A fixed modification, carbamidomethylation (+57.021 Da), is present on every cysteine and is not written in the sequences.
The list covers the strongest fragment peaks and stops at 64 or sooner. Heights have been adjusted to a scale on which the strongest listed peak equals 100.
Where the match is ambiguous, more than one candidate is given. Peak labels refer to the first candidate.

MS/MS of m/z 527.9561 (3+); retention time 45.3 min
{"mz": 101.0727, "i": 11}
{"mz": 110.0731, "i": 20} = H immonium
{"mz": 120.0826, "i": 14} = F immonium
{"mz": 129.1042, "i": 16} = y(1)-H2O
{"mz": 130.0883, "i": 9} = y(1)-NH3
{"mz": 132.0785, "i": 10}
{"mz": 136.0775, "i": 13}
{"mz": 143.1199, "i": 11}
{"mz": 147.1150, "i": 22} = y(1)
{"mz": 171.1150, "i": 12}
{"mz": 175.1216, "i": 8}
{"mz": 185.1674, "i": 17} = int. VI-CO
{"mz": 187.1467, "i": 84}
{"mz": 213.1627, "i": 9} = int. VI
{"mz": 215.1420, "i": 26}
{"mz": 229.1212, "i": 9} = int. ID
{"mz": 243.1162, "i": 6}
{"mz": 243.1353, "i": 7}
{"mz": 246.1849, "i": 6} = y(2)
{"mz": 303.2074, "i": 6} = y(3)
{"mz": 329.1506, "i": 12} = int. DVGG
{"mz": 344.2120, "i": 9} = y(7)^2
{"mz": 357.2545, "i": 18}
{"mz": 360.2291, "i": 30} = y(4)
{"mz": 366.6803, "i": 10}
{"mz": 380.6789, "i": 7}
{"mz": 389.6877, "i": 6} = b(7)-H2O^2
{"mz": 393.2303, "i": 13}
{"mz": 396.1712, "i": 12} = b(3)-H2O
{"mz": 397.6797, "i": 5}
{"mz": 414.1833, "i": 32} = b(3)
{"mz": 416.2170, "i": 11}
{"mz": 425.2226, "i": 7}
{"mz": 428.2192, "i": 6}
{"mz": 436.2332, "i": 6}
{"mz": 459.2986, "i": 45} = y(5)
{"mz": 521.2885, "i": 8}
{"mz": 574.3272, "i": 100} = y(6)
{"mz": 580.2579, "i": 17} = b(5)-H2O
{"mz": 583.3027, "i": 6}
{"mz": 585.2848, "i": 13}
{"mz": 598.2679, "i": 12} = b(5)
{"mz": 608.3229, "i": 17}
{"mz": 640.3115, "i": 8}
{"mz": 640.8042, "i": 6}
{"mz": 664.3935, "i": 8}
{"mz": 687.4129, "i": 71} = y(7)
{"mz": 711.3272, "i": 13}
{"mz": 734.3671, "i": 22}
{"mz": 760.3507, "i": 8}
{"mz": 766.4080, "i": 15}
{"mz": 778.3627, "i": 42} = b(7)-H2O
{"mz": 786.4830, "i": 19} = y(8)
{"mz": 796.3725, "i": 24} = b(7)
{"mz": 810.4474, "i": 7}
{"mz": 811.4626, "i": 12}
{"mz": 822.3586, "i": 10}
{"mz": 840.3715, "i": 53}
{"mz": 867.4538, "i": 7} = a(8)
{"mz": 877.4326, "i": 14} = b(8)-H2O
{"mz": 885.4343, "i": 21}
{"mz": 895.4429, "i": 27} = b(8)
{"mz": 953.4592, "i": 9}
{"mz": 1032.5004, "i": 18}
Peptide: EFHPSPTVIDVGGVK
Chance of being right: 0.99
Formula: C72H112N18O22; Precursor error: +16.8 ppm; Explained intensity: 54%; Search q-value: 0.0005; Source protein: 3-deoxy-7-phosphoheptulonate synthase (aroF, A0AAW9JVY2); Residues: 75-89; Protein's organism: Carnobacterium maltaromaticum; Measured neutral mass: 1580.846 Da; Residues whose order the peaks leave open: E1-H3, P4-S5, P6-T7
Probable second peptide in the scan: LGIQHFGGYSQFAR [z=3] - 171.1150 b(2), 175.1216 y(1), 393.2303 y(3), 521.2885 y(4), 608.3229 y(5), 885.4343 y(8), 1032.5004 y(9)

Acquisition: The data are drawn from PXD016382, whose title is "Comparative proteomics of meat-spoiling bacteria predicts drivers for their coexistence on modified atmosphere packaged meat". Recorded for this sample: material: bacterial cells; medium: meat simulation medium; time: exponential growth phase. Enzyme: trypsin. Mass spectrometer: Q Exactive HF-X. Fragmentation method: HCD.